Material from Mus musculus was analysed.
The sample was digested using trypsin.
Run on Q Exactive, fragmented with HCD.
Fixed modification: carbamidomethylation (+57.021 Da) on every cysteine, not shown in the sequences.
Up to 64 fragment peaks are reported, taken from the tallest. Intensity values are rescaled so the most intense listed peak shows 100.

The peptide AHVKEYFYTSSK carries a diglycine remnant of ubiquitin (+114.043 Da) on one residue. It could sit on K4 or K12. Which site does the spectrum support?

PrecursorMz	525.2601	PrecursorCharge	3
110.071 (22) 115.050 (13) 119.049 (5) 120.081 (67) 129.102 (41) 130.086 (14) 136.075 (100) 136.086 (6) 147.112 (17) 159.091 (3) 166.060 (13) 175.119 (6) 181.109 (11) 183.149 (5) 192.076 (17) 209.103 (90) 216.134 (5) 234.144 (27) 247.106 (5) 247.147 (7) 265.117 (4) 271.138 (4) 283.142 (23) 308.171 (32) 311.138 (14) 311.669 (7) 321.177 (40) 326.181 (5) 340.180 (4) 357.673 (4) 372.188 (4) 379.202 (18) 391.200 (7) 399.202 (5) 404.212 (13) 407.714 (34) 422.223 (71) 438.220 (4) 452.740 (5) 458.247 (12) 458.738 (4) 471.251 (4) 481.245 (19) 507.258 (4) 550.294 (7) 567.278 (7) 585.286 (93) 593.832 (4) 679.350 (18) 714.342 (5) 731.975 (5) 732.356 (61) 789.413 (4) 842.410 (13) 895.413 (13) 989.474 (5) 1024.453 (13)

Judged by y4 at 422.223, y5 at 585.286 and y6 at 732.356, the fit is to K4 and not to K12. AHVK(+114.04)EYFYTSSK, with K4 as the site.

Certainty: secure, 99%
Ion assignments: 136.075 is Y immonium | 585.286 is y5 | 209.103 is b2 | 422.223 is y4 | 120.081 is F immonium | 732.356 is y6 | 129.102 is y1-H2O | 321.177 is y3 | 308.171 is b3 | 234.144 is y2 | 283.142 is int. YF-CO | 110.071 is H immonium | 679.350 is b5 | 147.112 is y1 | 130.086 is y1-NH3 | 311.138 is int. YF | 842.410 is b6 | 895.413 is y7 | 404.212 is y4-H2O | 1024.453 is y8 | 181.109 is a2 | 567.278 is y5-H2O | 247.106 is int. YT-H2O | 216.134 is y2-H2O | 714.342 is b11++ | 989.474 is b7 | 265.117 is int. YT | 372.188 is int. K(+114.04)E | 471.251 is int. VK(+114.04)E | 357.673 is y6-H2O++ | 340.180 is b5++